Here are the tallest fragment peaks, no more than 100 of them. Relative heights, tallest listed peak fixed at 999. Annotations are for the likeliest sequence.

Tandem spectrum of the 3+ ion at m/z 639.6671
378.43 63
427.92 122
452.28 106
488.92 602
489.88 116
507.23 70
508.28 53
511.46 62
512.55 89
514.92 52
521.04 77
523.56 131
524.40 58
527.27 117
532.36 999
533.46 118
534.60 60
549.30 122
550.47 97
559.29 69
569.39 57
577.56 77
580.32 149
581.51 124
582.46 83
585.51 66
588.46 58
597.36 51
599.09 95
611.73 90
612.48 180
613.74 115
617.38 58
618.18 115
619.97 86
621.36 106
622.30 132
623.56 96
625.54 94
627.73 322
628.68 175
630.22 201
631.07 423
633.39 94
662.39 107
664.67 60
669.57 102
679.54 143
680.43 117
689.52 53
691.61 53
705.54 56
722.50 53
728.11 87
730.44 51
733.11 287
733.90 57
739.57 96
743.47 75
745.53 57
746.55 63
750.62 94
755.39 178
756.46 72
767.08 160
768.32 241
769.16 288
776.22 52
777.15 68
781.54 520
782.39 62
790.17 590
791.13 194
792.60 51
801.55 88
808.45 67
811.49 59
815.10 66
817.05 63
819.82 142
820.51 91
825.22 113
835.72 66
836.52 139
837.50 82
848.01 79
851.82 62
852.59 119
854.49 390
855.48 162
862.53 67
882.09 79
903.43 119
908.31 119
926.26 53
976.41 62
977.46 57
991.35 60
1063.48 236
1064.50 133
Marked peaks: 452.28 y3+ +YNR, 580.32 y4+ +Q, 808.45 y6+ +EV, 1063.48 y9+ +PAS, 532.36 y9++, 631.07 y11++ +VV, 767.08 y13++ +C[+71.0371]P, 559.29 b5+, 755.39 b7+ +PV, 854.49 b8+ +V, 427.92 b8++, 619.97 b12++, 669.57 b13++ +V, 836.52 b8-H2O+, 756.46 b7+ M+1, 837.50 b8-H2O+ M+1, 855.48 b8+ M+1, 1064.50 y9+ M+1
Top hit: TIAVC[+71.0371]PVVPASEVQYNR
Est. probability: 0.85
PTMs: propionamide on C5
Chemical formula: C84H137N23O26S
Theoretical neutral mass: 1915.9826 Da
Precursor mass error: -1.6 ppm
Bonds covered: 9 of 16
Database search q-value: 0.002
Order not shown by the fragments: T1-V4, P9-S11, Y15-R17

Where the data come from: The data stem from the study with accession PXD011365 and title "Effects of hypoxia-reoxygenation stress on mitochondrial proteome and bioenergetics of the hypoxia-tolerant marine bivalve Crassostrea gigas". Sample species: Magallana gigas. Sample details: material: gill mitochondria; extract: phosphoprotein-enriched mitochondrial proteins. The protease here was trypsin. Fragmentation method: CID. Fragments were measured at unit resolution, so match them within 0.5 m/z.